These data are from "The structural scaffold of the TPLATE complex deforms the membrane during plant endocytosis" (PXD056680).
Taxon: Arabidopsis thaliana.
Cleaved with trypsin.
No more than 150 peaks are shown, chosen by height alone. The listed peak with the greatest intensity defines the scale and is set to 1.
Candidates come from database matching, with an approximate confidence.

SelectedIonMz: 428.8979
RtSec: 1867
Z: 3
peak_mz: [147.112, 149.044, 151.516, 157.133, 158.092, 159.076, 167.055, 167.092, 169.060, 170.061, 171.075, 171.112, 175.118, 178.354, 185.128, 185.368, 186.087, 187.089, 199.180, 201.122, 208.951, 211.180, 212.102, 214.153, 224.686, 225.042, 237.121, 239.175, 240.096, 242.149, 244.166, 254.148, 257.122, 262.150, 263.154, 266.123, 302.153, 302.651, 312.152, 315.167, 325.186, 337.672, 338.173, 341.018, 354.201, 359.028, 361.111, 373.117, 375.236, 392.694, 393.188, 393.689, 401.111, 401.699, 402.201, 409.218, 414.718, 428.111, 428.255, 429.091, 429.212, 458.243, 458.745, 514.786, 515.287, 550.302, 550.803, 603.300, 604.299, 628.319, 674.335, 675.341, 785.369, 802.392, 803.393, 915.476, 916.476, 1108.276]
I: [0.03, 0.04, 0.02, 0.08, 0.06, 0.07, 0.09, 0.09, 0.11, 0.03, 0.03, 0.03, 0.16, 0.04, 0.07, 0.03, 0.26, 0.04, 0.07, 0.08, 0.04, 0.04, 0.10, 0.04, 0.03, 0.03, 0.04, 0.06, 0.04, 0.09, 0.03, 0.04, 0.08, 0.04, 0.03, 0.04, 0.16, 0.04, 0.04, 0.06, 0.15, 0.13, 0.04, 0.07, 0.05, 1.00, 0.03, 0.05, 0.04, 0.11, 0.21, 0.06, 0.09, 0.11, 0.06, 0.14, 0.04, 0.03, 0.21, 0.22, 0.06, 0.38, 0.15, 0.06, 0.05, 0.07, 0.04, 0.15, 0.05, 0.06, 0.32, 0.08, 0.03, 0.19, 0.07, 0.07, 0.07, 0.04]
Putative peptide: ANALLQAH[Carbamidomethyl]FSR
Estimated confidence: very likely
Also possible: none in contention
PTMs: carbamidomethylation on H8; Formula: C56H89N19O16; Monoisotopic mass: 1283.6735 Da; Precursor error: -1.2 ppm; Explained intensity: 54%; Bonds covered: 9 of 10; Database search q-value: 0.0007; Neutral mass: 1283.672 Da; Residues whose order the peaks leave open: A1-N2
Peak labels: y1 (175.118); y2 (262.150); y3 (409.218); y4 (603.300); y4++ (302.153); y5 (674.335); y5++ (337.672); y6 (802.392); y6++ (401.699); y7 (915.476); y7++ (458.243); y8++ (514.786); y9++ (550.302); b2 (186.087); b3 (257.122); y6-NH3 (785.369); y6-H2O++ (392.694); y6-NH3++ (393.188); b2-NH3 (169.060); b3-NH3 (240.096); a2 (158.092); internal AL-CO (157.133); internal AL (185.128); internal LQ-CO (214.153); internal LQ (242.149); internal AH[Carbamidomethyl] (266.123); b2 isotope (187.089); y5++ isotope (338.173); y6-NH3++ isotope (393.689); y6++ isotope (402.201); y7++ isotope (458.745); y8++ isotope (515.287); y9++ isotope (550.803); y4 isotope (604.299); y5 isotope (675.341); y6 isotope (803.393); y7 isotope (916.476)